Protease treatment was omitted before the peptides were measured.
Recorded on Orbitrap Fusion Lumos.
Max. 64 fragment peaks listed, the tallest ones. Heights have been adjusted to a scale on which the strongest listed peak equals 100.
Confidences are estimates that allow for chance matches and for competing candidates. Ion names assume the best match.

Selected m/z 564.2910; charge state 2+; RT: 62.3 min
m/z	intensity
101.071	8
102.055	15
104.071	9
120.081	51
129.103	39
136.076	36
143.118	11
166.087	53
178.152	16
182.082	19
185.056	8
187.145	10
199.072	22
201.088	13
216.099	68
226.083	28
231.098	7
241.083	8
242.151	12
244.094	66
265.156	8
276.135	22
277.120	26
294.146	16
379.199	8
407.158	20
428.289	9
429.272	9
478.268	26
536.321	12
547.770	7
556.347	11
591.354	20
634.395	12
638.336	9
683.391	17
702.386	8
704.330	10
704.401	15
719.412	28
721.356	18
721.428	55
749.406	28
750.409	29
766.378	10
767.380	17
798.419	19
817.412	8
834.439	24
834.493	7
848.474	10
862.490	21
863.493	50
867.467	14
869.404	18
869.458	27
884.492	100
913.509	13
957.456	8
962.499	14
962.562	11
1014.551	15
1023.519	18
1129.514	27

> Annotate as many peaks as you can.
Q immonium	101.071
E immonium	102.055
F immonium	120.081
Y immonium	136.076
y1	166.087
a2	216.099
b2-H2O	226.083
internal-LQ	242.151
b2	244.094
y2-H2O	276.135
y2-NH3	277.120
y2	294.146
internal-YSK	379.199
b3	407.158
internal-SKVL	428.289
internal-YSKV	478.268
y5	634.395
b6-NH3	704.330
y6-NH3	704.401
b6	721.356
y6	721.428
b7-NH3	817.412
b7	834.439
y7-NH3	867.467
y7	884.492
b8	962.499

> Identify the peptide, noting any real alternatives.
NEYSKVLQF
Certainty: very high
Competing matches: -

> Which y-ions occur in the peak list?
y1, y2, y5, y6 and y7.